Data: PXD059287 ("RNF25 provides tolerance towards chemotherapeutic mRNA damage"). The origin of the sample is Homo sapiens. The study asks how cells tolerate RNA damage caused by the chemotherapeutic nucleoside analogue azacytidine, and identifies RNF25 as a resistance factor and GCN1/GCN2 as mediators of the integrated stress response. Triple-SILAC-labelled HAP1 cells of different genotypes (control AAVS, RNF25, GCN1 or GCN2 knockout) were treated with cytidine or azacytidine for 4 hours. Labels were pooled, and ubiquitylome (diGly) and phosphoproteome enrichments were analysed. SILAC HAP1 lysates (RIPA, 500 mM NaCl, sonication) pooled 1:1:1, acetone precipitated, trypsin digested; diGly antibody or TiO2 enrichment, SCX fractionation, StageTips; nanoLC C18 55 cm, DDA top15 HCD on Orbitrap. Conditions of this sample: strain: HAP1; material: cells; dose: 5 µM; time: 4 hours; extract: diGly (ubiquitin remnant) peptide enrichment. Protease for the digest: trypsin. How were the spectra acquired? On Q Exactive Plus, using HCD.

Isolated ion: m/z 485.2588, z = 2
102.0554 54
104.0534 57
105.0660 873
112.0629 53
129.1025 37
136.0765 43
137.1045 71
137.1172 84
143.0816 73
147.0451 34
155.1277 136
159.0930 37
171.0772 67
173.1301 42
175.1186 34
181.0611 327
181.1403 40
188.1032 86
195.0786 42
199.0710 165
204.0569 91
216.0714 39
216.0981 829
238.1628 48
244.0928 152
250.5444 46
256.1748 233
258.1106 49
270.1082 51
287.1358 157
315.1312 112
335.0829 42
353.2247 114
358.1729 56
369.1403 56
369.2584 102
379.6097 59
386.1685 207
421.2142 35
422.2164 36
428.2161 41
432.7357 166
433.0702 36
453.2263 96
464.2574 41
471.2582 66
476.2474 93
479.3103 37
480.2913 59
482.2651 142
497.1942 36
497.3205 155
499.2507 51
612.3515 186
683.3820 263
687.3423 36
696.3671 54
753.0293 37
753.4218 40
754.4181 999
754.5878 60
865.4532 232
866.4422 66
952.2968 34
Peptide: SQAADQITK(+8) [99%]
Error: +1.3 ppm
Share of listed intensity explained: 60%
Bonds covered: 7 of 8
Source protein: Succinate--CoA ligase [GDP-forming] subunit beta, mitochondrial (SUCLG2, Q96I99)
Species: Homo sapiens
Measured neutral mass: 968.503 Da
Peak annotations:
- 155.1277: y1
- 256.1748: y2
- 369.2584: y3
- 497.3205: y4
- 612.3515: y5
- 683.3820: y6
- 754.4181: y7
- 216.0981: b2
- 287.1358: b3
- 358.1729: b4
- 137.1172: y1-H2O
- 238.1628: y2-H2O
- 479.3103: y4-H2O
- 480.2913: y4-NH3
- 865.4532: y8-NH3
- 432.7357: y8-H2O++
- 199.0710: b2-NH3
- 270.1082: b3-NH3
- 188.1032: a2
- 476.2474: prec-H2O++
- 143.0816: int AA
- 244.0928: int DQ
- 258.1106: int AAD
- 315.1312: int ADQ
- 386.1685: int QAAD
- 428.2161: int ADQI